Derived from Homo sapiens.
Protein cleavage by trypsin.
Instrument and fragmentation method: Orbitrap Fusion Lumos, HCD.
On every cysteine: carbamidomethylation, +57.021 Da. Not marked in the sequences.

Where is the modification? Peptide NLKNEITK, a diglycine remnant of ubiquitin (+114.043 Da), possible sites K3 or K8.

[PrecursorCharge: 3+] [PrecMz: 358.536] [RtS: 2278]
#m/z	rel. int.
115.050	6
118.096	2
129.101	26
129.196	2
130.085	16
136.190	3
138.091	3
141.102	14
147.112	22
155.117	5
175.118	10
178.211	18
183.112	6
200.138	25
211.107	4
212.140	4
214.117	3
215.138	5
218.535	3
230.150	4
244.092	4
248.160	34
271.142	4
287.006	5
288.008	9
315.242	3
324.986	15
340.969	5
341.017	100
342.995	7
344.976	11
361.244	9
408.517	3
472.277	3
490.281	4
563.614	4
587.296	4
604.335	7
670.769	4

K3 is the site: NLK(gg)NEITK. y1 at 147.112, y2 at 248.160 and y3 at 361.244: consistent with K3, not with K8.

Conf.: almost certain
Peak identities: y1 at 147.112; y2 at 248.160; y3 at 361.244; y4 at 490.281; y5 at 604.335; y1-H2O at 129.101; y1-NH3 at 130.085; y2-H2O at 230.150; y4-H2O at 472.277; y5-NH3 at 587.296; b2-NH3 at 211.107; a2 at 200.138